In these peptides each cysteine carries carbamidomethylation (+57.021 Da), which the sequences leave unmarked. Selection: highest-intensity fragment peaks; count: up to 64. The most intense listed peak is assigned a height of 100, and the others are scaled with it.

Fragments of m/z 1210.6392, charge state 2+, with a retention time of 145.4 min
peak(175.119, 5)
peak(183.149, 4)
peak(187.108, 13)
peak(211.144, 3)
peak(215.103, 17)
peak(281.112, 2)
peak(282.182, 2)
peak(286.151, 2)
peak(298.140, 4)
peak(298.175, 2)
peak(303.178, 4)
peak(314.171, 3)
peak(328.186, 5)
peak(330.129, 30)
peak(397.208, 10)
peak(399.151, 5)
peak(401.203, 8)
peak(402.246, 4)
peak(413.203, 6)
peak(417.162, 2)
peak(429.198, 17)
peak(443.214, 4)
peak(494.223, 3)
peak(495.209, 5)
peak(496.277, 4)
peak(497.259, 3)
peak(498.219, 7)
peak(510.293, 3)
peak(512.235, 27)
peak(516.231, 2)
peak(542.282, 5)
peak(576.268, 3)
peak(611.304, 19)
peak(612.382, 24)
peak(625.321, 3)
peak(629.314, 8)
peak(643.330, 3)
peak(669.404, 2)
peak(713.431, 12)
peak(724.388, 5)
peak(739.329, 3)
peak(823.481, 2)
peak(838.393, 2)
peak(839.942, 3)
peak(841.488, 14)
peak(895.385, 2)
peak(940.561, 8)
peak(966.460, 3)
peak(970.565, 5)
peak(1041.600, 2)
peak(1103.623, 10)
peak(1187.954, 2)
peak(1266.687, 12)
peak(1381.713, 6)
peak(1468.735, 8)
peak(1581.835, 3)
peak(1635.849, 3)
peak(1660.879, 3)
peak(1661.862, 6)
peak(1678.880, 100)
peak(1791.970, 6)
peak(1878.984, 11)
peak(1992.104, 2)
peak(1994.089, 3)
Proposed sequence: DVDVLSLPLSDYYVQTPIVQR
Estimated confidence: secure
Runners-up: none
Mods: none | Formula: C110H174N26O35 | Calculated monoisotopic mass: 2419.2635 Da | Error: +0.1 ppm | Share of listed intensity explained: 77% | Backbone bonds with an ion: 18 of 20 | Protein: Hexose-6-phosphate dehydrogenase/glucose 1-dehydrogenase (H6PD, A0A671WC99) | Position in protein: 436-456 | Organism: Sparus aurata | Neutral mass: 2419.264 Da | Order taken from the database: D1-V2, P17-I18
Peak annotations: 175.12 -> y(1) | 183.15 -> int LP-CO | 187.11 -> a(2) | 211.14 -> int LP | 215.10 -> b(2) | 286.15 -> y(2)-NH3 | 298.18 -> int SLP | 303.18 -> y(2) | 314.17 -> int VDV | 328.19 -> int DVL | 330.13 -> b(3) | 401.20 -> a(4) | 402.25 -> y(3) | 413.20 -> int PLSD | 429.20 -> b(4) | 542.28 -> b(5) | 576.27 -> int PLSDY | 611.30 -> b(6)-H2O | 612.38 -> y(5) | 629.31 -> b(6) | 713.43 -> y(6) | 724.39 -> b(7)-H2O | 739.33 -> int PLSDYY | 823.48 -> y(7)-H2O | 839.94 -> y(14)++ | 841.49 -> y(7) | 940.56 -> y(8) | 1103.62 -> y(9) | 1266.69 -> y(10) | 1381.71 -> y(11) | 1468.74 -> y(12) | 1581.84 -> y(13) | 1660.88 -> y(14)-H2O | 1661.86 -> y(14)-NH3 | 1678.88 -> y(14) | 1791.97 -> y(15) | 1878.98 -> y(16)

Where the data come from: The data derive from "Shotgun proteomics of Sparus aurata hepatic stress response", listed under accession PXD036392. Sample organism: Sparus aurata. Sample details: material: liver; trial: overcrowding; time: 54 days. Cleaved with trypsin. What were the spectra measured on? Q Exactive.